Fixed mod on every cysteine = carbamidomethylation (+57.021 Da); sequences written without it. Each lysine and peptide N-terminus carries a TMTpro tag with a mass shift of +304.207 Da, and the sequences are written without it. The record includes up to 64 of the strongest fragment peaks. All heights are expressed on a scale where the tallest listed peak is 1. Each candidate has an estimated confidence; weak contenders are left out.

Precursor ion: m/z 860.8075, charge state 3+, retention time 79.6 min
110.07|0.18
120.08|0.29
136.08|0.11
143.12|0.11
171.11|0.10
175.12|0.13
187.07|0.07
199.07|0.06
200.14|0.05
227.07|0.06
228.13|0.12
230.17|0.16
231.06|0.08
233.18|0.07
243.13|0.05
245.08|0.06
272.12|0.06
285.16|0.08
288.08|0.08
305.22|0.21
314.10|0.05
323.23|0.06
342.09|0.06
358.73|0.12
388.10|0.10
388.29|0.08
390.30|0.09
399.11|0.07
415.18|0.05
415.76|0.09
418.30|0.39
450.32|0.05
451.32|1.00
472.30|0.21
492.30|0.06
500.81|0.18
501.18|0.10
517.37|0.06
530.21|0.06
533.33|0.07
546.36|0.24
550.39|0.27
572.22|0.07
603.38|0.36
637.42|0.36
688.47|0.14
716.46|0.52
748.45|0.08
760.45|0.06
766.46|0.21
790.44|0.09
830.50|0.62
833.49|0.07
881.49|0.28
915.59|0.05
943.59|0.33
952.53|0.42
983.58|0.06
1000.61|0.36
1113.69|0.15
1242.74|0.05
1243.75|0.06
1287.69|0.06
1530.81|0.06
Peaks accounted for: 451.32 -> y1 +K; 550.39 -> y2 +V; 637.42 -> y3 +S; 766.46 -> y4 +E; 881.49 -> y5 +D; 952.53 -> y6 +A; 418.30 -> b1 +L; 546.36 -> b2 +Q; 603.38 -> b3 +G; 716.46 -> b4 +I; 830.50 -> b5 +N; 943.59 -> b6 +L; 1000.61 -> b7 +G; 1113.69 -> b8 +L; 1242.74 -> b9 +E; 748.45 -> y4-H2O; 983.58 -> b7-NH3; 390.30 -> a1; 688.47 -> a4; 915.59 -> a6; 143.12 -> internal GI-CO; 171.11 -> internal GI; 187.07 -> internal AD; 200.14 -> internal IN-CO; 227.07 -> internal ED-H2O; 228.13 -> internal IN; 231.06 -> internal DD; 243.13 -> internal LE; 245.08 -> internal ED; 272.12 -> internal DGV; 285.16 -> internal GIN; 288.08 -> internal DDG; 415.18 -> internal GLED; 305.22 -> intact tag; 1243.75 -> b9 isotope
Peptide call: LQGINLGLEDDGVADESVK - high, 99%
Modified residues: only the fixed ones | Molecular formula: C99[13C]14H188N24[15N]4O39 | Calculated monoisotopic mass: 2579.3940 Da | Precursor mass error: +2.6 ppm | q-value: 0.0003 | From protein: Centrosomal protein of 97 kDa (CEP97, Q8IW35) | Residues whose order the peaks leave open: D10-V13

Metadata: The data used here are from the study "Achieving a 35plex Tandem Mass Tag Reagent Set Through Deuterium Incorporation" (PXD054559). This sample is of Homo sapiens origin. Cell lysis in 8 M urea/EPPS, reduction (TCEP), alkylation (iodoacetamide), chloroform-methanol precipitation, Lys-C/trypsin digestion, TMTpro/TMTproD labelling with bridge channel, pooling, Sep-Pak desalting; Orbitrap Exploris 480 / Eclipse LC-MS/MS. Experimental condition: material: cells. Proteins were subjected to digestion with trypsin. The spectra were recorded with HCD fragmentation.